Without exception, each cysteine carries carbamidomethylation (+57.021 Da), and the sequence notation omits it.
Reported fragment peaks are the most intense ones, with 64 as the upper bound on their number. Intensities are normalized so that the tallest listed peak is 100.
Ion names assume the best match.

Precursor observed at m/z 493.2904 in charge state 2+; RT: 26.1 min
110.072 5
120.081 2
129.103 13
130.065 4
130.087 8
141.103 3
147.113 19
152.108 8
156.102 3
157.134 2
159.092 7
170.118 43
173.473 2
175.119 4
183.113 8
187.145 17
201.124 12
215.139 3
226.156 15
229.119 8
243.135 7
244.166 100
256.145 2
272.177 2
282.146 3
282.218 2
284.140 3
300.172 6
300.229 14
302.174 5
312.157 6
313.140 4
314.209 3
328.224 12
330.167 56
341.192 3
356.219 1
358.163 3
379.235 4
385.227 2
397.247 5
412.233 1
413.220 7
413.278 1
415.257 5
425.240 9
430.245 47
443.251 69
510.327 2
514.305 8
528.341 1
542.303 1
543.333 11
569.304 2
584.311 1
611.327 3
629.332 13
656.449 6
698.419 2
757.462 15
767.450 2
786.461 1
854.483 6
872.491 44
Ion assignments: 129.103 y(1)-H2O+; 130.087 y(1)-NH3+; 147.113 y(1)+; 159.092 immonium W; 201.124 a(2)+; 226.156 y(2)-H2O+; 229.119 b(2)+; 244.166 y(2)+; 256.145 internal WP-CO; 272.177 internal IW-CO; 284.140 internal WP; 300.172 internal IW; 300.229 internal K(hib)I-CO; 302.174 internal DK(hib)-CO; 328.224 internal K(hib)I; 330.167 internal DK(hib); 379.235 y(5)++; 412.233 y(3)-H2O+; 413.220 y(3)-NH3+; 415.257 a(3)+; 425.240 b(3)-H2O+; 430.245 y(3)+; 443.251 b(3)+; 514.305 internal K(hib)IW; 543.333 y(4)+; 629.332 internal DK(hib)IW; 757.462 y(5)+; 854.483 y(6)-H2O+; 872.491 y(6)+
Proposed sequence: IDK(hib)IWPK
Estimated probability: 0.45
Could also be: LDK(hib)IWPK (0.45)
Neutral mass: 984.566 Da

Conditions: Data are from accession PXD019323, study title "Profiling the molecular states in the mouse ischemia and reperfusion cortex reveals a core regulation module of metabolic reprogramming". The sample derives from Mus musculus. Protein digestion was performed with trypsin. The mass spectrometer used was Q Exactive Plus, with HCD as the fragmentation method.